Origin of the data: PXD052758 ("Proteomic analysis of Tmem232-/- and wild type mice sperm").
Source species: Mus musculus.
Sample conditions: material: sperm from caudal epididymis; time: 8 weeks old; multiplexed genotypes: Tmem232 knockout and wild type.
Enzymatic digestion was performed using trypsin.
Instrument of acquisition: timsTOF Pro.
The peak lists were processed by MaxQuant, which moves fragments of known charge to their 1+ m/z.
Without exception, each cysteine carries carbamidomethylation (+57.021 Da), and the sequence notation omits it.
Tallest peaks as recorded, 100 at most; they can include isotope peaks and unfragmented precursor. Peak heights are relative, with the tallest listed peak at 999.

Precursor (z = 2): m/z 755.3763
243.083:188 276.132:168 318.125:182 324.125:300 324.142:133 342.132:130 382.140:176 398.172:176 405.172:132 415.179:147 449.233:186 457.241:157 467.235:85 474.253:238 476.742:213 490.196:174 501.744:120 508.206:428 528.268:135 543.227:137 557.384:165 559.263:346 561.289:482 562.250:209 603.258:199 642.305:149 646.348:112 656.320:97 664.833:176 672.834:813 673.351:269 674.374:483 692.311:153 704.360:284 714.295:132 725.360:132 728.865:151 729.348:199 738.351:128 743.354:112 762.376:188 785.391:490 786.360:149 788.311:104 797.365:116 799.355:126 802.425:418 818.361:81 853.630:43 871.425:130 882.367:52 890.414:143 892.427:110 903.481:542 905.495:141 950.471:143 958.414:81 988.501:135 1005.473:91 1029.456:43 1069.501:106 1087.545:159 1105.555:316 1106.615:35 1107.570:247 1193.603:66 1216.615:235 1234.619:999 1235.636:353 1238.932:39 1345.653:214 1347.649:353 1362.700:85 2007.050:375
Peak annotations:
y4	474.253
y5 +S	561.289
y6 +I	674.374
y7 +Q	802.425
y8 +T	903.481
y10 +TT	1105.555
y11 +E	1234.619
y12 +Q	1362.700
b2 +FQ	276.132
b3 +E	405.172
y7-NH3	785.391
y10-H2O	1087.545
y11-H2O	1216.615
y12-H2O^2	672.834
b7-H2O	818.361
b12-H2O	1345.653
internal SETP	415.179
Rank 1: FQETTTQISETPK 99%
Modifications: none
Theoretical neutral mass: 1508.7359 Da
Precursor mass error: +1.5 ppm
Species: Mus musculus
Order taken from the database: E10-K13